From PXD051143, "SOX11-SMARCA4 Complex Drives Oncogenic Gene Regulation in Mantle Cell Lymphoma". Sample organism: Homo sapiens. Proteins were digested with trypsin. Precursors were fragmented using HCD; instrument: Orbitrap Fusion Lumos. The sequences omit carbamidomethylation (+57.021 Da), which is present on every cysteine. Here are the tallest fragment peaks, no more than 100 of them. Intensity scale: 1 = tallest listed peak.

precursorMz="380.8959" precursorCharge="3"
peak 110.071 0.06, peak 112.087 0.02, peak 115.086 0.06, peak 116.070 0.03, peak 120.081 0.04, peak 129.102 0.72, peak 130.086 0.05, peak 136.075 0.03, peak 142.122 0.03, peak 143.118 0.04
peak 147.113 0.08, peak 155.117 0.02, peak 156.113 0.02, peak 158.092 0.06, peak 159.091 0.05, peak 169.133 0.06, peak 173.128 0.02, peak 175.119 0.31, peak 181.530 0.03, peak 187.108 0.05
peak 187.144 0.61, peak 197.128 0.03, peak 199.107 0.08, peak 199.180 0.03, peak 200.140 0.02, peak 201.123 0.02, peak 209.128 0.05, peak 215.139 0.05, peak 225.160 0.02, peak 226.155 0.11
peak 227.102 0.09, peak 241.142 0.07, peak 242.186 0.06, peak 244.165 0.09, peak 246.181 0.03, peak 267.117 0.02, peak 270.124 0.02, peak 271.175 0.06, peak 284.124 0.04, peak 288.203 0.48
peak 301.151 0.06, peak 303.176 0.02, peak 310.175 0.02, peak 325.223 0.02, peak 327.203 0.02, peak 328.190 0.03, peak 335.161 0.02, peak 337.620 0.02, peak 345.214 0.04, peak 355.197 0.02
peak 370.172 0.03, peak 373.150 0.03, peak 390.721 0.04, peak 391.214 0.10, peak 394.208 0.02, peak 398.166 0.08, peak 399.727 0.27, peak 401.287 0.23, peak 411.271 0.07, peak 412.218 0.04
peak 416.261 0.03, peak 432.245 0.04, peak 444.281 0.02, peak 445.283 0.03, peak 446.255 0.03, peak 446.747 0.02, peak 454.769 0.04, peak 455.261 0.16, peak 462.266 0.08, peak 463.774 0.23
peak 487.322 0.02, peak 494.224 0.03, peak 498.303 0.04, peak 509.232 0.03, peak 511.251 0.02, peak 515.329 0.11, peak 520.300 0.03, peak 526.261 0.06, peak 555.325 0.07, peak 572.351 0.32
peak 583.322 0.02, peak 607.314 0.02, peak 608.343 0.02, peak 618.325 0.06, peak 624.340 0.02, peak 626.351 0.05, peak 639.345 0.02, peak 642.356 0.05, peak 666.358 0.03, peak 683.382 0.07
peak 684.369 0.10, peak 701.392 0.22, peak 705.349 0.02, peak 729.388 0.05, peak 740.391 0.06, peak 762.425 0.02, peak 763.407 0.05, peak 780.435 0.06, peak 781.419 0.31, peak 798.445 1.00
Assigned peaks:
mz,ion
175.12,y_1
288.20,y_2
401.29,y_3
515.33,y_4
572.35,y_5
701.39,y_6
798.45,y_7
399.73,y_7^2
463.77,y_8^2
215.14,b_2
626.35,b_6
740.39,b_7
158.09,y_1-17
271.18,y_2-17
498.30,y_4-17
555.33,y_5-17
683.38,y_6-18
684.37,y_6-17
780.44,y_7-18
781.42,y_7-17
390.72,y_7-18^2
391.21,y_7-17^2
454.77,y_8-18^2
455.26,y_8-17^2
197.13,b_2-18
325.22,b_3-18
608.34,b_6-18
187.14,a_2
199.11,internal-PE-28
226.16,internal-KP
227.10,internal-PE
242.19,internal-LK
284.12,internal-PEG
355.20,internal-KPE
398.17,internal-PEGN
412.22,internal-KPEG
511.25,internal-PEGNI
112.09,imm(R-17)
ID: TLKPEGNILR
How sure: 0.99
Modifications: none
Molecular formula: C50H89N15O15
Calculated monoisotopic mass: 1139.6663 Da
Intensity explained: 66%
Taxon: Homo sapiens
Order not fixed by the main ion series: T1-L2